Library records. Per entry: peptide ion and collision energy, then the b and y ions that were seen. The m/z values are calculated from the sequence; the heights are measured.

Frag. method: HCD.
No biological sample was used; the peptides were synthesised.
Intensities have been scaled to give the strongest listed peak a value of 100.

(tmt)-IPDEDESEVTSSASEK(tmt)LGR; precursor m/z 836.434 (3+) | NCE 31
1. 175.119 (4) = y1
2. 232.140 (1) = y2
3. 343.254 (55) = b1
4. 345.224 (1) = y3
5. 351.745 (7) = y4^2
6. 538.817 (1) = y8^2
7. 555.334 (12) = b3
8. 582.333 (1) = y9^2
9. 632.857 (4) = y10^2
10. 682.391 (8) = y11^2
11. 684.377 (3) = b4
12. 702.482 (1) = y4
13. 790.428 (7) = y13^2
14. 799.404 (9) = b5
15. 854.949 (15) = y14^2
16. 912.463 (4) = y15^2
17. 918.557 (4) = y6
18. 928.446 (5) = b6
19. 976.984 (19) = y16^2
20. 989.594 (3) = y7
21. 1015.478 (3) = b7
22. 1034.498 (3) = y17^2
23. 1076.626 (4) = y8
24. 1082.039 (1) = b16^2
25. 1083.024 (100) = y18^2
26. 1144.521 (9) = b8
27. 1163.658 (5) = y9
28. 1167.092 (5) = b18^2
29. 1243.589 (4) = b9
30. 1264.706 (8) = y10
31. 1363.774 (1) = y11

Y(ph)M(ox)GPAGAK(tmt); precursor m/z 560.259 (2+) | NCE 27
1. 336.716 (12) = y5^2
2. 365.226 (32) = y6^2
3. 376.276 (27) = y1
4. 391.072 (51) = b2
5. 438.744 (9) = y7^2
6. 447.313 (13) = y2
7. 448.094 (7) = b3
8. 504.334 (43) = y3
9. 575.371 (9) = y4
10. 616.184 (9) = b5
11. 672.424 (27) = y5
12. 673.205 (3) = b6
13. 729.446 (100) = y6
14. 744.242 (8) = b7

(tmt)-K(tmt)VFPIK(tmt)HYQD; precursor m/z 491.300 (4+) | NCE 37
1. 134.045 (2) = y1
2. 262.103 (4) = y2
3. 294.218 (5) = b1^2
4. 343.752 (13) = b2^2
5. 417.286 (41) = b3^2
6. 425.167 (1) = y3
7. 465.812 (3) = b4^2
8. 467.658 (100) = b6^3
9. 513.344 (47) = b7^3
10. 522.354 (7) = b5^2
11. 562.226 (2) = y4
12. 567.699 (3) = b8^3
13. 587.428 (1) = b1
14. 686.497 (1) = b2
15. 700.983 (5) = b6^2
16. 833.565 (1) = b3

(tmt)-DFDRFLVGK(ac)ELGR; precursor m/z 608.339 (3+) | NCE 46
1. 175.119 (93) = y1
2. 232.140 (27) = y2
3. 345.224 (35) = y3
4. 382.200 (36) = b4^2
5. 474.267 (18) = y4
6. 492.266 (38) = b2
7. 607.292 (100) = b3
8. 608.862 (26) = y10^2
9. 644.373 (18) = y5
10. 675.374 (22) = b9^2
11. 701.394 (98) = y6
12. 739.896 (34) = b10^2
13. 800.462 (77) = y7
14. 913.547 (32) = y8
15. 1060.615 (26) = y9

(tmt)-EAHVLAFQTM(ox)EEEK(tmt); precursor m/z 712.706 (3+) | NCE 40
1. 284.158 (92) = b3^2
2. 333.692 (80) = b4^2
3. 359.213 (8) = b1
4. 376.276 (30) = y1
5. 390.234 (48) = b5^2
6. 425.753 (56) = b6^2
7. 430.250 (25) = b2
8. 499.287 (5) = b7^2
9. 505.318 (32) = y2
10. 563.316 (4) = b8^2
11. 567.309 (100) = b3
12. 634.361 (25) = y3
13. 666.377 (40) = b4
14. 763.404 (26) = y4
15. 779.461 (26) = b5
16. 850.498 (22) = b6
17. 910.439 (5) = y5
18. 997.567 (6) = b7
19. 1125.625 (2) = b8

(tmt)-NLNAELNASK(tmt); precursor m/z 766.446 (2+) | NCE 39
1. 344.213 (100) = b1
2. 376.276 (39) = y1
3. 457.297 (38) = b2
4. 463.308 (38) = y2
5. 534.345 (36) = y3
6. 571.340 (55) = b3
7. 642.377 (29) = b4
8. 648.388 (33) = y4
9. 761.472 (26) = y5
10. 771.420 (55) = b5
11. 884.504 (16) = b6
12. 890.514 (12) = y6
13. 961.552 (11) = y7
14. 998.547 (16) = b7
15. 1069.584 (7) = b8
16. 1075.594 (10) = y8
17. 1156.616 (4) = b9
18. 1188.679 (6) = y9

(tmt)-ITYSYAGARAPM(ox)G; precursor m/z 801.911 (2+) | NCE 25
1. 320.127 (58) = y3
2. 343.254 (100) = b1
3. 391.165 (15) = y4
4. 444.302 (32) = b2
5. 606.832 (55) = b9^2
6. 607.365 (29) = b3
7. 642.351 (38) = b10^2
8. 675.324 (14) = y7
9. 694.397 (20) = b4
10. 746.361 (18) = y8
11. 764.395 (18) = b12^2
12. 857.461 (24) = b5
13. 909.425 (13) = y9
14. 928.498 (18) = b6
15. 996.457 (26) = y10
16. 1056.556 (7) = b8
17. 1159.520 (21) = y11
18. 1260.568 (57) = y12

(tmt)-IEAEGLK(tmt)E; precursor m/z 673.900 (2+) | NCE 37
1. 343.254 (100) = b1
2. 472.297 (96) = b2
3. 505.318 (40) = y2
4. 543.334 (34) = b3
5. 600.374 (42) = b7^2
6. 618.402 (16) = y3
7. 672.377 (70) = b4
8. 675.424 (72) = y4
9. 729.398 (53) = b5
10. 804.466 (34) = y5
11. 842.482 (63) = b6
12. 875.504 (64) = y6
13. 1004.546 (82) = y7

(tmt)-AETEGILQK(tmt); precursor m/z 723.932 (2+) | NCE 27
1. 301.207 (64) = b1
2. 376.276 (100) = y1
3. 430.250 (92) = b2
4. 504.334 (65) = y2
5. 531.298 (20) = b3
6. 617.418 (73) = y3
7. 660.340 (73) = b4
8. 717.362 (26) = b5
9. 730.502 (10) = y4
10. 787.524 (68) = y5
11. 830.446 (48) = b6
12. 916.567 (14) = y6
13. 943.530 (28) = b7
14. 1017.614 (34) = y7
15. 1071.588 (25) = b8